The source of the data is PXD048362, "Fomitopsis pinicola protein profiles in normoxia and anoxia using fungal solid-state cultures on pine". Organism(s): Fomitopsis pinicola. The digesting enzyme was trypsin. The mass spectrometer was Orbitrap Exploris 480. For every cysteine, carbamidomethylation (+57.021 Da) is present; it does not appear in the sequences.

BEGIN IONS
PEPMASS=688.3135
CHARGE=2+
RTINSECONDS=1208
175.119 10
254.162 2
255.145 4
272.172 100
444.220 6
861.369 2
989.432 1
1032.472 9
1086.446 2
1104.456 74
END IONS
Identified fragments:
175.12,y1 +R
272.17,y2 +P
989.43,b11
1104.46,b12 +D
254.16,y2-H2O
255.15,y2-NH3
1086.45,b12-H2O
444.22,int DTAR
Ranked matches:
1. GGESGSADTARDPR, 0.60
Measured neutral mass: 1374.612 Da